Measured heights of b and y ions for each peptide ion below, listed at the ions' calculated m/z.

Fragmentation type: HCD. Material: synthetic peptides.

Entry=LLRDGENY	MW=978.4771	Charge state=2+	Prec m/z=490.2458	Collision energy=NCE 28
182.081,490 [y1]
227.175,70 [b2]
296.124,140 [y2]
342.687,50 [b6(2+)]
383.277,100 [b3]
399.709,100 [b7(2+)]
498.303,50 [b4]
555.325,60 [b5]
684.367,759 [b6]
753.316,290 [y6]
798.410,999 [b7]
866.400,180 [y7]

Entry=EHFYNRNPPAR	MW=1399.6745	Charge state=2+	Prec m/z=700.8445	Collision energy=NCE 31
175.119,280 [y1]
267.109,270 [b2]
343.209,40 [y3]
414.177,160 [b3]
440.262,340 [y4]
529.744,30 [b8(2+)]
554.305,50 [y5]
567.794,40 [y9(2+)]
636.323,999 [y10(2+)]
847.385,50 [b6]
961.427,150 [b7]
1226.570,100 [b10]

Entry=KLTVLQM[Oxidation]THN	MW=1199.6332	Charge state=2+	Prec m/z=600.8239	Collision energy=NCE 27
133.061,118 [y1]
242.186,441 [b2]
270.120,250 [y2]
343.234,176 [b3]
371.167,147 [y3]
380.176,29 [y6(2+)]
442.302,206 [b4]
480.234,44 [y8(2+)]
518.203,206 [y4]
534.797,646 [b9(2+)]
536.776,73 [y9(2+)]
555.386,191 [b5]
646.261,352 [y5]
683.445,73 [b6]
759.345,631 [y6]
830.480,59 [b7]
858.414,323 [y7]
931.528,162 [b8]
959.461,999 [y8]
1072.546,411 [y9]

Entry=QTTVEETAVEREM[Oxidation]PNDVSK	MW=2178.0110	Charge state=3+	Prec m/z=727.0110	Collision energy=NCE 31
147.113,164 [y1]
230.114,283 [b2]
234.145,477 [y2]
331.161,30 [b3]
333.213,253 [y3]
448.240,45 [y4]
546.261,75 [y9(2+)]
610.782,89 [y10(2+)]
659.336,179 [y6]
660.317,194 [y11(2+)]
687.331,15 [b12(2+)]
746.359,418 [y13(2+)]
810.880,522 [y14(2+)]
866.396,224 [b15(2+)]
875.402,999 [y15(2+)]
924.936,253 [y16(2+)]
975.460,462 [y17(2+)]
1025.984,104 [y18(2+)]

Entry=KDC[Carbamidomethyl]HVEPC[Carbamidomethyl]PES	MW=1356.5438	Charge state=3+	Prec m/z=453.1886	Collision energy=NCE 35
106.050,539 [y1]
235.092,10 [y2]
244.129,30 [b2]
271.113,40 [b4(2+)]
320.647,40 [b5(2+)]
332.145,70 [y3]
385.169,320 [b6(2+)]
404.160,20 [b3]
433.695,480 [b7(2+)]
513.710,999 [b8(2+)]
541.219,170 [b4]
562.237,50 [b9(2+)]
640.287,190 [b5]
769.330,529 [b6]
866.383,70 [b7]
1026.413,70 [b8]

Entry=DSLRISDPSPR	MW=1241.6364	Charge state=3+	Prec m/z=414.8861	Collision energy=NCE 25
175.119,40 [y1]
203.066,160 [b2]
228.632,509 [y4(2+)]
236.629,30 [b4(2+)]
272.172,190 [y2]
286.145,20 [y5(2+)]
293.171,20 [b5(2+)]
316.150,20 [b3]
336.687,40 [b6(2+)]
359.204,150 [y3]
394.201,30 [b7(2+)]
456.257,999 [y4]
464.254,90 [y8(2+)]
472.251,230 [b4]
520.796,290 [y9(2+)]
564.312,60 [y10(2+)]
571.283,50 [y5]
585.336,310 [b5]
658.315,20 [y6]
672.367,90 [b6]
787.394,240 [b7]

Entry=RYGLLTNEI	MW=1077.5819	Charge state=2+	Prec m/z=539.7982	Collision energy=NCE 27
132.102,490 [y1]
261.145,90 [y2]
352.708,70 [b6(2+)]
474.251,250 [b8(2+)]
490.277,470 [b4]
603.361,999 [b5]
704.409,539 [b6]
818.452,919 [b7]
947.495,849 [b8]

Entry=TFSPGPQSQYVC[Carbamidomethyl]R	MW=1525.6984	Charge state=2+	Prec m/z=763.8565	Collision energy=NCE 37
175.119,170 [y1]
249.123,400 [b2]
335.150,240 [y2]
336.155,110 [b3]
434.218,200 [y3]
470.719,20 [y7(2+)]
519.245,519 [y8(2+)]
547.756,100 [y9(2+)]
587.282,40 [b6]
596.282,569 [y10(2+)]
597.281,350 [y4]
639.798,60 [y11(2+)]
725.340,270 [y5]
812.372,999 [y6]
940.431,300 [y7]
1037.483,460 [y8]
1094.505,719 [y9]
1191.557,579 [y10]
1192.563,300 [b11]
1278.590,180 [y11]